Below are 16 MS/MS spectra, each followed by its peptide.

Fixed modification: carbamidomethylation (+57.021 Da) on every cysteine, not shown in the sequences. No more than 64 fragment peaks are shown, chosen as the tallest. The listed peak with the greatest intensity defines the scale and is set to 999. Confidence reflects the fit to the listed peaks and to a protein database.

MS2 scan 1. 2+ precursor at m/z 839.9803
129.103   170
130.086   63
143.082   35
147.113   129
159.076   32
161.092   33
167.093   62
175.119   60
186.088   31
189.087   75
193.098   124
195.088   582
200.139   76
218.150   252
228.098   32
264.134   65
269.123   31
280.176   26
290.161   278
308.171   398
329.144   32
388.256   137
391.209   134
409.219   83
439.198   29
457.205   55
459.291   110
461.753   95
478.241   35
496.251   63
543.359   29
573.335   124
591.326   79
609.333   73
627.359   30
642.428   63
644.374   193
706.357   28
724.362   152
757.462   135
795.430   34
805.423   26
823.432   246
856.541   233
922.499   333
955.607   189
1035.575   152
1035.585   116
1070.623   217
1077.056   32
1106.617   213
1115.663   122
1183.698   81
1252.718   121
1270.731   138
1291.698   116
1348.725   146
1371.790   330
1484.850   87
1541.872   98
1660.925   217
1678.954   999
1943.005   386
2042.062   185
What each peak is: 147.113 y1 +K; 218.150 y2 +A; 388.256 y4 +GI; 459.291 y5 +A; 573.335 y6 +N; 644.374 y7 +A; 757.462 y8 +I; 955.607 y10 +VV; 1070.623 y11 +D; 1183.698 y12 +L; 1270.731 y13 +S; 1371.790 y14 +T; 1484.850 y15 +I; 1541.872 y16 +G; 195.088 b2 +HG; 308.171 b3 +I; 409.219 b4 +T; 496.251 b5 +S; 609.333 b6 +L; 724.362 b7 +D; 823.432 b8 +V; 922.499 b9 +V; 461.753 b9^2; 1035.585 b10 +I; 1106.617 b11 +A; 1291.698 b13 +NA; 1348.725 b14 +G; 129.103 y1-18; 130.086 y1-17; 200.139 y2-18; 1252.718 y13-18; 627.359 y13-17^2; 290.161 b3-18; 391.209 b4-18; 478.241 b5-18; 591.326 b6-18; 706.357 b7-18; 805.423 b8-18; 167.093 a2; 280.176 a3; 1678.954 precursor; 161.092 int. TS-28; 186.088 int. AN; 189.087 int. TS
Suggested sequence: HGITSLDVVIANAGIAK 99%
PTMs: none | Calculated monoisotopic mass: 1677.9414 Da | Order taken from the database: none

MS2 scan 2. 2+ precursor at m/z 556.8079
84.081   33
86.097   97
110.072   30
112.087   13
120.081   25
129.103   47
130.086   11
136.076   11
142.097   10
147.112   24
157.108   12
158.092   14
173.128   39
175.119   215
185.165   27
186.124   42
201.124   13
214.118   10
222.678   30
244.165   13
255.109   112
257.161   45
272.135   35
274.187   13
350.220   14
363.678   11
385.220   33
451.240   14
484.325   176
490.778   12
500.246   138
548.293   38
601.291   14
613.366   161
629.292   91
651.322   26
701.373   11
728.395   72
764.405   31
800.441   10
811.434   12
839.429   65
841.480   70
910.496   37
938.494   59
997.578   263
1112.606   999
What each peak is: 175.119 y1 +R; 274.187 y2 +V; 484.325 y4 +PI; 613.366 y5 +E; 728.395 y6 +D; 841.480 y7 +L; 997.578 y8 +R; 272.135 b2 +DR; 385.220 b3 +L; 500.246 b4 +D; 629.292 b5 +E; 363.678 b6^2 +P; 839.429 b7 +I; 938.494 b8 +V; 157.108 y1-18; 158.092 y1-17; 257.161 y2-17; 490.778 y8-17^2; 255.109 b2-17; 601.291 a5; 811.434 a7; 910.496 a8; 548.293 precursor-17^2; 1112.606 precursor; 86.097 L/I immonium; 112.087 R-17 immonium
Suggested sequence: DRLDEPIVR 99%
PTMs: none | Calculated monoisotopic mass: 1111.5986 Da | Order taken from the database: none

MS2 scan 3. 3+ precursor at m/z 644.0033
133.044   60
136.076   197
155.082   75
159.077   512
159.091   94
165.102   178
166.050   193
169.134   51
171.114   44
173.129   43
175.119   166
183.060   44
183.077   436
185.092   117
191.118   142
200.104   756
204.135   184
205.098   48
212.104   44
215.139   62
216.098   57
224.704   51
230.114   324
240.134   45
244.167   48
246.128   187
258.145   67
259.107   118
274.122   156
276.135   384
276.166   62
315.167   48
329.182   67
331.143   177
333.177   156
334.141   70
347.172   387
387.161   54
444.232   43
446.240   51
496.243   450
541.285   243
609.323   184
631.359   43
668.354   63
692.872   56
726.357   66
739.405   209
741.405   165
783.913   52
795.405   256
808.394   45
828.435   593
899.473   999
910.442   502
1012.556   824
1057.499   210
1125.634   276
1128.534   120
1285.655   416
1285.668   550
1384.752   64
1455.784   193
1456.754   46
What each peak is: 175.119 y1 +R; 276.166 y2 +T; 541.285 y4 +HQ; 741.405 y6 +SL; 828.435 y7 +S; 899.473 y8 +A; 1012.556 y9 +I; 1125.634 y10 +I; 1285.668 y11 +C; 1384.752 y12 +V; 692.872 y12^2; 1455.784 y13 +A; 200.104 b2 +AQ; 347.172 b3 +F; 783.913 y14-17^2; 183.077 b2-17; 159.077 int. AS; 171.114 int. AV; 212.104 int. QT-18; 230.114 int. QT; 246.128 int. CI-28; 274.122 int. CI; 276.135 int. QF; 331.143 int. AVC; 444.232 int. AVCI; 446.240 int. FQAV; 133.044 C(cam) immonium
Suggested sequence: AQFQAVCIIASSLHQTR 99%
PTMs: only the fixed ones | Calculated monoisotopic mass: 1928.9891 Da | Order taken from the database: A1-Q2, S12-L13, H14-Q15

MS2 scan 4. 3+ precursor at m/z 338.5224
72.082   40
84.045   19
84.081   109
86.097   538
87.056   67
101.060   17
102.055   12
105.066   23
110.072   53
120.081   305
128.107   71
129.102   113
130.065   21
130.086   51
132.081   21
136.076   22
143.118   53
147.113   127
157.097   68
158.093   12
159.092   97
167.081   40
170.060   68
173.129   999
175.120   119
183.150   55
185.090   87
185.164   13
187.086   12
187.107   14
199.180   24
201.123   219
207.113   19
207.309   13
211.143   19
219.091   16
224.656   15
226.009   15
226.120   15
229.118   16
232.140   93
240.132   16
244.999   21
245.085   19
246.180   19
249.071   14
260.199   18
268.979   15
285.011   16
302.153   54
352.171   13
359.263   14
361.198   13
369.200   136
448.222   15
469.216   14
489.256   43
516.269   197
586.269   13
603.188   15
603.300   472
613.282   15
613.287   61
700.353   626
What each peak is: 175.120 y1 +R; 232.140 y2 +G; 369.200 y3 +H; 516.269 y4 +F; 603.300 y5 +S; 302.153 y5^2; 700.353 y6 +P; 201.123 b2 +SI; 158.093 y1-17; 352.171 y3-17; 586.269 y5-17; 173.129 a2; 157.097 int. PS-28; 167.081 int. PS-18; 183.150 int. LP-28; 185.090 int. PS; 211.143 int. LP; 86.097 L/I immonium; 110.072 H immonium; 120.081 F immonium
Suggested sequence: SILPSFHGR 99%
PTMs: none | Calculated monoisotopic mass: 1012.5454 Da | Order taken from the database: S1-I2

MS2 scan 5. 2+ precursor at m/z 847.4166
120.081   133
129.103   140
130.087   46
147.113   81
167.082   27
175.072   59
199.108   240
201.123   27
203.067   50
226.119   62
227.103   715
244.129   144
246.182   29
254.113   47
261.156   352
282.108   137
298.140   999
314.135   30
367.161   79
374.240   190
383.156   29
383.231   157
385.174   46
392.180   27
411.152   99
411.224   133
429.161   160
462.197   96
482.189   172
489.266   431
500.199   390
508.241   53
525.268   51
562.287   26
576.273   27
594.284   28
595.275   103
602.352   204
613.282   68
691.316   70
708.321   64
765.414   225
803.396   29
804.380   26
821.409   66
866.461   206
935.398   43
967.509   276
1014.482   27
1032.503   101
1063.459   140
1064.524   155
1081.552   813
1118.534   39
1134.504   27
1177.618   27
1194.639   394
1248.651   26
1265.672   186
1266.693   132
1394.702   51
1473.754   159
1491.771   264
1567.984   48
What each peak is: 147.113 y1 +K; 261.156 y2 +N; 374.240 y3 +I; 489.266 y4 +D; 602.352 y5 +I; 765.414 y6 +Y; 866.461 y7 +T; 967.509 y8 +T; 1081.552 y9 +N; 1194.639 y10 +I; 1265.672 y11 +A; 1394.702 y12 +E; 1491.771 y13 +P; 203.067 b2 +DS; 429.161 b4 +PE; 500.199 b5 +A; 613.282 b6 +I; 129.103 y1-18; 130.087 y1-17; 244.129 y2-17; 1064.524 y9-17; 1177.618 y10-17; 1248.651 y11-17; 1473.754 y13-18; 282.108 b3-18; 411.152 b4-18; 482.189 b5-18; 595.275 b6-18; 175.072 a2; 199.108 int. PE-28; 227.103 int. PE; 298.140 int. PEA; 314.135 int. SPE; 385.174 int. SPEA; 392.180 int. YID; 411.224 int. PEAI; 525.268 int. PEAIN
Suggested sequence: DSPEAINTTYIDINK 99%
PTMs: none | Calculated monoisotopic mass: 1692.8206 Da | Order taken from the database: D1-S2

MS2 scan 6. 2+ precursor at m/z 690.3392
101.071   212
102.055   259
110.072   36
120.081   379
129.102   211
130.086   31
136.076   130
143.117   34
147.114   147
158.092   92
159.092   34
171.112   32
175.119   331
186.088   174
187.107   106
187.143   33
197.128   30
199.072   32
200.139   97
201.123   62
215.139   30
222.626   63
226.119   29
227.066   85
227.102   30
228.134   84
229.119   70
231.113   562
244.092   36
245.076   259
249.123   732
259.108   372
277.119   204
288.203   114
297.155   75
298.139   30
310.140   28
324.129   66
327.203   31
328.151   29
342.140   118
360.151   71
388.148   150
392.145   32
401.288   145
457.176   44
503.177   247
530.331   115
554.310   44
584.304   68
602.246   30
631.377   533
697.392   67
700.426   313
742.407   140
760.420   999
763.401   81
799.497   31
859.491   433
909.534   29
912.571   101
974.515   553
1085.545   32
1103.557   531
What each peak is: 175.119 y1 +R; 288.203 y2 +I; 401.288 y3 +I; 530.331 y4 +E; 631.377 y5 +T; 760.420 y6 +E; 859.491 y7 +V; 974.515 y8 +D; 1103.557 y9 +E; 277.119 b2 +EF; 158.092 y1-17; 742.407 y6-18; 1085.545 y9-18; 259.108 b2-18; 388.148 b3-18; 503.177 b4-18; 602.246 b5-18; 102.055 a1; 249.123 a2; 201.123 int. VE-28; 227.066 int. ED-18; 229.119 int. VE; 245.076 int. ED; 392.145 int. FED; 120.081 F immonium
Suggested sequence: EFEDVETEIIR 99%
PTMs: none | Calculated monoisotopic mass: 1378.6616 Da | Order taken from the database: E1-F2

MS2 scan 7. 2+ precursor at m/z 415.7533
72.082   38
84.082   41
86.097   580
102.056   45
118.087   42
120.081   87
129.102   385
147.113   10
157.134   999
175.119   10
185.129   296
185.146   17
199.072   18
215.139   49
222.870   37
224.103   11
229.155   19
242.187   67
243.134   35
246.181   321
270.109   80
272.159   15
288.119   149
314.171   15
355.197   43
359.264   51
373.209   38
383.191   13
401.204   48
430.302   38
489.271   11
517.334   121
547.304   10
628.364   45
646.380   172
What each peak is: 118.087 y1 +V; 246.181 y2 +K; 359.264 y3 +I; 430.302 y4 +A; 517.334 y5 +S; 646.380 y6 +E; 185.129 b2 +AL; 314.171 b3 +E; 401.204 b4 +S; 229.155 y2-17; 628.364 y6-18; 383.191 b4-18; 157.134 a2; 373.209 a4; 215.139 int. LE-28; 242.187 int. IK; 243.134 int. LE; 270.109 int. ESA-18; 272.159 int. SAI; 288.119 int. ESA; 72.082 V immonium; 84.082 K-17 immonium; 86.097 L/I immonium; 102.056 E immonium
Suggested sequence: ALESAIKV 99%
PTMs: none | Calculated monoisotopic mass: 829.4909 Da | Order taken from the database: A1-L2

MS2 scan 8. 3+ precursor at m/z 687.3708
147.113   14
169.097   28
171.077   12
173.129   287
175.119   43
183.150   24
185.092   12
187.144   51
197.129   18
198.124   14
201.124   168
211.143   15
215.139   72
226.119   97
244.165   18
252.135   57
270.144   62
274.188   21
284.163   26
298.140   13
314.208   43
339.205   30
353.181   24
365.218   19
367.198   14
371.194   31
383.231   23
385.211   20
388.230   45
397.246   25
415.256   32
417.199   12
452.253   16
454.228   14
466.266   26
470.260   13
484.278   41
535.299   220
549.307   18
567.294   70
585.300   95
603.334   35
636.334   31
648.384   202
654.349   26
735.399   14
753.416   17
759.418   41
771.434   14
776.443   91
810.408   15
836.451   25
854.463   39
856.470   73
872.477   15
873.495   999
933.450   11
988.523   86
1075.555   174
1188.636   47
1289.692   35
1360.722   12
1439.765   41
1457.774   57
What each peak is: 175.119 y1 +R; 274.188 y2 +V; 388.230 y3 +N; 535.299 y4 +F; 648.384 y5 +I; 776.443 y6 +Q; 873.495 y7 +P; 988.523 y8 +D; 1075.555 y9 +S; 1188.636 y10 +L; 1289.692 y11 +T; 1360.722 y12 +A; 1457.774 y13 +P; 201.124 b2 +TV; 314.208 b3 +L; 415.256 b4 +T; 603.334 b6 +ST; 872.477 b9 +PAT; 759.418 y6-17; 856.470 y7-17; 1439.765 y13-18; 397.246 b4-18; 484.278 b5-18; 753.416 b8-18; 854.463 b9-18; 173.129 a2; 169.097 int. PA; 187.144 int. LT-28; 197.129 int. LT-18; 198.124 int. PQ-28; 215.139 int. LT; 226.119 int. PQ; 252.135 int. TPA-18; 270.144 int. TPA; 339.205 int. PQI; 371.194 int. TPAT; 383.231 int. PATL; 417.199 int. TLSD; 454.228 int. DPQI; 470.260 int. PATLS
Suggested sequence: TVLTSTPATLSDPQIFNVR 99%
PTMs: none | Calculated monoisotopic mass: 2059.0950 Da | Order taken from the database: T1-V2, S5-T6

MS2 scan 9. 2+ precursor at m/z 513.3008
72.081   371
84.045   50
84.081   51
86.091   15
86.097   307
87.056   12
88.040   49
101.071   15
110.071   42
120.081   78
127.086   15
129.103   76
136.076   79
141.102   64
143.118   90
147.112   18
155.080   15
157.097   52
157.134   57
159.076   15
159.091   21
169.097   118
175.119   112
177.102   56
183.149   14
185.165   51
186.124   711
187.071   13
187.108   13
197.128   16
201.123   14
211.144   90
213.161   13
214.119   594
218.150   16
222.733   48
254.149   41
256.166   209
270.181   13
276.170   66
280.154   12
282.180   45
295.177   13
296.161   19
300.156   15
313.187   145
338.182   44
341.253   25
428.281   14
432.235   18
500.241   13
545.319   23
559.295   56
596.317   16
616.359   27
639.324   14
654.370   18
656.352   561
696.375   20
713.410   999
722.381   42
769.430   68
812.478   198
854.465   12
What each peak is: 175.119 y1 +R; 432.235 y3 +WA; 545.319 y4 +I; 616.359 y5 +A; 713.410 y6 +P; 812.478 y7 +V; 214.119 b2 +NV; 313.187 b3 +V; 295.177 b3-18; 296.161 b3-17; 87.056 a1; 186.124 a2; 141.102 int. PA-28; 169.097 int. PA; 197.128 int. VP; 282.180 int. PAI; 72.081 V immonium; 86.097 L/I immonium; 159.091 W immonium
Suggested sequence: NVVPAIWAR 90%
PTMs: none | Calculated monoisotopic mass: 1024.5818 Da | Order taken from the database: N1-V2, W7-A8

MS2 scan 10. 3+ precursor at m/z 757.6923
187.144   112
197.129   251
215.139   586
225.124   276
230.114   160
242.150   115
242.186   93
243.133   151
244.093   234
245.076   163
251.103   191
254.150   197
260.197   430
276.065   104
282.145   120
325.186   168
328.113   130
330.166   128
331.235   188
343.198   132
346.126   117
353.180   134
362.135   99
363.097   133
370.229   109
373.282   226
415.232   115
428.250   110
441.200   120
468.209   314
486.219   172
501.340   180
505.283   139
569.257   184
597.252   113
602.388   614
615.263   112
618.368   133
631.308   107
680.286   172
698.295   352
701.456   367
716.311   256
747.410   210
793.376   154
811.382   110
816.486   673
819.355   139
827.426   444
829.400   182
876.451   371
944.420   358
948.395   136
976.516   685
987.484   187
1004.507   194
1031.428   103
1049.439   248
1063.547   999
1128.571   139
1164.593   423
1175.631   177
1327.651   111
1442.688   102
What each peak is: 260.197 y2 +LK; 373.282 y3 +I; 187.144 y3^2; 501.340 y4 +Q; 602.388 y5 +T; 701.456 y6 +V; 816.486 y7 +D; 976.516 y8 +C; 1063.547 y9 +S; 1164.593 y10 +T; 1327.651 y11 +Y; 1442.688 y12 +D; 243.133 b2 +EL; 486.219 b5 +GAD; 615.263 b6 +E; 716.311 b7 +T; 829.400 b8 +I; 944.420 b9 +D; 242.186 y2-18; 225.124 b2-18; 282.145 b3-18; 353.180 b4-18; 468.209 b5-18; 597.252 b6-18; 698.295 b7-18; 811.382 b8-18; 215.139 a2; 230.114 int. TQ; 242.150 int. QI; 244.093 int. GAD; 245.076 int. DE; 276.065 int. CD; 325.186 int. TQI-18; 328.113 int. DET-18; 330.166 int. TID; 343.198 int. TQI; 346.126 int. DET; 363.097 int. SCD
Suggested sequence: ELGADETIDYTSCDVTQILK 99%
PTMs: only the fixed ones | Calculated monoisotopic mass: 2270.0624 Da | Order taken from the database: E1-L2, G3-D5, L19-K20

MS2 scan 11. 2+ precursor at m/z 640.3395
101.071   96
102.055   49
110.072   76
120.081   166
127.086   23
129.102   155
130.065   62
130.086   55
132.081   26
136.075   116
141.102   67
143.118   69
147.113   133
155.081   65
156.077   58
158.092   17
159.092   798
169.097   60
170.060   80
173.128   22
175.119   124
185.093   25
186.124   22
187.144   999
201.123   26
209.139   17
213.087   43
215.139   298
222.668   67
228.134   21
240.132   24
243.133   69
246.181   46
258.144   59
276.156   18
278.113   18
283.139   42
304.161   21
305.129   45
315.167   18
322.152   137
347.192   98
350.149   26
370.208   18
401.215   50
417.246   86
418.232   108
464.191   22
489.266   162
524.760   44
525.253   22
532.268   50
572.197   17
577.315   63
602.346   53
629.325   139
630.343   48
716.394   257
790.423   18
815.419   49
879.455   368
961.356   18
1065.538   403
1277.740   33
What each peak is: 147.113 y1 +K; 276.156 y2 +E; 347.192 y3 +A; 418.232 y4 +A; 489.266 y5 +A; 602.346 y6 +L; 716.394 y7 +N; 879.455 y8 +Y; 1065.538 y9 +W; 215.139 b2 +TL; 401.215 b3 +W; 129.102 y1-18; 130.086 y1-17; 258.144 y2-18; 524.760 y9-17^2; 187.144 a2; 228.134 int. NL; 278.113 int. YN; 322.152 int. WY-28; 350.149 int. WY; 370.208 int. NLAA; 464.191 int. WYN; 102.055 E immonium; 136.075 Y immonium; 159.092 W immonium
Suggested sequence: TLWYNLAAAEK 99%
PTMs: none | Calculated monoisotopic mass: 1278.6608 Da | Order taken from the database: T1-L2

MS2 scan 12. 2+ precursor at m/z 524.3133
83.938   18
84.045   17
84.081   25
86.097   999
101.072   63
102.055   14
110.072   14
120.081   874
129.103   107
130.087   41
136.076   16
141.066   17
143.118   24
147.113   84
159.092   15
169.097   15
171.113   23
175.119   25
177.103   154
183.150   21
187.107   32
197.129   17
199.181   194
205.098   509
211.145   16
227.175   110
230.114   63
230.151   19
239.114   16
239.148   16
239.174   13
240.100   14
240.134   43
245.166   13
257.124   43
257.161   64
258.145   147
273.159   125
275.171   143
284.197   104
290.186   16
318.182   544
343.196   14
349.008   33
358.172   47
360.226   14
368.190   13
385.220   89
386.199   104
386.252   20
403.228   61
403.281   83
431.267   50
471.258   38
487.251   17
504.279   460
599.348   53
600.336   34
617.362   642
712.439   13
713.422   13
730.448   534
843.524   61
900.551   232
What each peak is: 147.113 y1 +K; 275.171 y2 +Q; 403.228 y3 +Q; 504.279 y4 +T; 617.362 y5 +L; 730.448 y6 +L; 843.524 y7 +L; 900.551 y8 +G; 205.098 b2 +FG; 318.182 b3 +L; 431.267 b4 +L; 129.103 y1-18; 130.087 y1-17; 257.161 y2-18; 258.145 y2-17; 385.220 y3-18; 386.199 y3-17; 487.251 y4-17; 599.348 y5-18; 600.336 y5-17; 712.439 y6-18; 713.422 y6-17; 177.103 a2; 290.186 a3; 143.118 int. GL-28; 171.113 int. GL; 199.181 int. LL-28; 227.175 int. LL; 230.114 int. TQ; 257.124 int. QQ; 284.197 int. GLL; 343.196 int. LTQ; 358.172 int. TQQ; 471.258 int. LTQQ; 84.045 Q-17 immonium; 84.081 K-17 immonium; 86.097 L/I immonium; 101.072 Q immonium; 120.081 F immonium
Suggested sequence: FGLLLTQQK 99%
PTMs: none | Calculated monoisotopic mass: 1046.6124 Da | Order taken from the database: none

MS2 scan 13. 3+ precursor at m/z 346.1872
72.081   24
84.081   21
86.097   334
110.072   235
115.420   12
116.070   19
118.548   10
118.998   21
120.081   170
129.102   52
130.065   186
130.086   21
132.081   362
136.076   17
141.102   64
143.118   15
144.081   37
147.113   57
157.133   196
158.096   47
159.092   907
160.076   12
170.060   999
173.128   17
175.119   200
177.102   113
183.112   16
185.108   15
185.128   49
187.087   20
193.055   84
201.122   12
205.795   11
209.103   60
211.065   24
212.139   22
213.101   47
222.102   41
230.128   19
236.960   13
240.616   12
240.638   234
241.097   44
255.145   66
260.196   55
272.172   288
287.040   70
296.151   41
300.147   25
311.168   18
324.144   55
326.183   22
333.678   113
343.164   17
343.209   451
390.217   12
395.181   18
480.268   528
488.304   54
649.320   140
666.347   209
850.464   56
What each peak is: 175.119 y1 +R; 272.172 y2 +P; 343.209 y3 +A; 480.268 y4 +H; 240.638 y4^2; 666.347 y5 +W; 333.678 y5^2; 390.217 y6^2 +L; 850.464 y7 +A; 255.145 y2-17; 326.183 y3-17; 649.320 y5-17; 230.128 a2; 157.133 int. AL-28; 185.128 int. AL; 209.103 int. HA; 296.151 int. WH-28; 324.144 int. WH; 395.181 int. WHA; 86.097 L/I immonium; 110.072 H immonium; 159.092 W immonium
Suggested sequence: WALWHAPR 99%
PTMs: none | Calculated monoisotopic mass: 1035.5403 Da | Order taken from the database: none

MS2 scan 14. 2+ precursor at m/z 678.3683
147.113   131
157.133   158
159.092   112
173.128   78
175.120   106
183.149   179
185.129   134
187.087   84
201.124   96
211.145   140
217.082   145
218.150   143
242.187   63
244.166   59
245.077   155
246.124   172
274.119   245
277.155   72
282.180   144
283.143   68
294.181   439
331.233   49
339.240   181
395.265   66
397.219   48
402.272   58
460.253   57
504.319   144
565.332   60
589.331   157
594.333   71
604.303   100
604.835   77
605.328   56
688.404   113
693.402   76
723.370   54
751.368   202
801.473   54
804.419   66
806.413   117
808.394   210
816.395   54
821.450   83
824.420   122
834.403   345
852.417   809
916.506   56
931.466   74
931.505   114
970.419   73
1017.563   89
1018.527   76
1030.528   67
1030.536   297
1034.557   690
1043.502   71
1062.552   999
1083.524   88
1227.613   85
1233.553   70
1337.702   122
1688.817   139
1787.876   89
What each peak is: 294.181 y2 +KF; 504.319 y4 +PL; 604.303 b4; 751.368 b5 +F; 852.417 b6 +T; 1062.552 b8 +PL; 277.155 y2-17; 834.403 b6-18; 931.466 b7-18; 723.370 a5; 824.420 a6; 1034.557 a8; 339.240 int. PLK; 159.092 W immonium
Suggested sequence: NRWFFTPLKF 90%
PTMs: none | Calculated monoisotopic mass: 1354.7186 Da | Order taken from the database: N1-F4, P7-L8, K9-F10

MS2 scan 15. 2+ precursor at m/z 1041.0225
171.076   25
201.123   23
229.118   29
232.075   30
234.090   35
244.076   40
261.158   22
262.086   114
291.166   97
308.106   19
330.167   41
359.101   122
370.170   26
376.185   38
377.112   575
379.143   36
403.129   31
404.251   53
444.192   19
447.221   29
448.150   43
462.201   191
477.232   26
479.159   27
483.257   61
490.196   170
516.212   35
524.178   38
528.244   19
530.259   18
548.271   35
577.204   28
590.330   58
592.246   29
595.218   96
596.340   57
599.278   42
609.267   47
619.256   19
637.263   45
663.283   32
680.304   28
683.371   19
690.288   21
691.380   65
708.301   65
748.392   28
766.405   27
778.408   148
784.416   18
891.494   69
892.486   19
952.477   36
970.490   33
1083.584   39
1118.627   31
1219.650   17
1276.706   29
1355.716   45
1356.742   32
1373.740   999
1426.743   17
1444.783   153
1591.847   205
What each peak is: 291.166 y3 +GSK; 404.251 y4 +I; 590.330 y5 +W; 691.380 y6 +T; 778.408 y7 +S; 891.494 y8 +L; 1118.627 y10 +NI; 1373.740 y13 +PGT; 1444.783 y14 +A; 1591.847 y15 +F; 262.086 b2 +CT; 377.112 b3 +D; 490.196 b4 +I; 637.263 b5 +F; 708.301 b6 +A; 244.076 b2-18; 359.101 b3-18; 619.256 b5-18; 690.288 b6-18; 234.090 a2; 462.201 a4; 609.267 a5; 680.304 a6; 201.123 int. LS; 229.118 int. DI; 261.158 int. IF; 330.167 int. TDI; 370.170 int. PGTN; 376.185 int. DIF; 447.221 int. DIFA; 477.232 int. TDIF; 483.257 int. PGTNI; 596.340 int. PGTNIL
Suggested sequence: CTDIFAPGTNILSTWIGSK 99%
PTMs: only the fixed ones | Calculated monoisotopic mass: 2080.0299 Da | Order taken from the database: C1-T2, P7-T9, N10-I11, G17-K19

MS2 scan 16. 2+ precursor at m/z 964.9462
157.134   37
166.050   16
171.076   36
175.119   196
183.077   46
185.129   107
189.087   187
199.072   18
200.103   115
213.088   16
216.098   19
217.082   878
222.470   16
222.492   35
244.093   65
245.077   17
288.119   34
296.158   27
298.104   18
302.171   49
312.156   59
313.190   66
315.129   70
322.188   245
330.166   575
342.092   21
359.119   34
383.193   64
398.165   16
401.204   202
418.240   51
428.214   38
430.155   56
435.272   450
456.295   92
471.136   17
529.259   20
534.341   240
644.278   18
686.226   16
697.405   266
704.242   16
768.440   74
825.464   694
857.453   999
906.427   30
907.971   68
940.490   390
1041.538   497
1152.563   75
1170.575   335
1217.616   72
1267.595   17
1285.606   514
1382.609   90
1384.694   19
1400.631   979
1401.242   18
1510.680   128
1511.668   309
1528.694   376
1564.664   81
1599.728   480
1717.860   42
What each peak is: 175.119 y1 +R; 322.188 y2 +F; 435.272 y3 +L; 534.341 y4 +V; 697.405 y5 +Y; 768.440 y6 +A; 825.464 y7 +G; 940.490 y8 +D; 1041.538 y9 +T; 1170.575 y10 +E; 1285.606 y11 +D; 1400.631 y12 +D; 1528.694 y13 +Q; 1599.728 y14 +A; 217.082 b2 +SE; 330.166 b3 +I; 401.204 b4 +A; 529.259 b5 +Q; 1152.563 y10-18; 1267.595 y11-18; 1510.680 y13-18; 1511.668 y13-17; 199.072 b2-18; 312.156 b3-18; 383.193 b4-18; 189.087 a2; 302.171 a3; 157.134 int. IA-28; 185.129 int. IA; 200.103 int. AQ; 216.098 int. QD-28; 244.093 int. QD; 245.077 int. DE; 313.190 int. IAQ; 315.129 int. AQD; 359.119 int. QDD; 428.214 int. IAQD; 430.155 int. AQDD
Suggested sequence: SEIAQDDETDGAYVLFR 99%
PTMs: none | Calculated monoisotopic mass: 1927.8800 Da | Order taken from the database: S1-E2

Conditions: Sample from Verticillium dahliae JR2. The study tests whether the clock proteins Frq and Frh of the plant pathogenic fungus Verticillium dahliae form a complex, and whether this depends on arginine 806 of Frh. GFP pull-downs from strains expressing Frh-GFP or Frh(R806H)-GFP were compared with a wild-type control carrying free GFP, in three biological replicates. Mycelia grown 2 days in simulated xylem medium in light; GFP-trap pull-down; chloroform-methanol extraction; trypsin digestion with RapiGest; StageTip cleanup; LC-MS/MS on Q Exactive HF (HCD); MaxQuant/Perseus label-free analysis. Proteins were subjected to digestion with trypsin. Instrument for these spectra: Q Exactive HF. These are deconvoluted peaks, so an ion of higher charge, the precursor included, can appear at its 1+ m/z.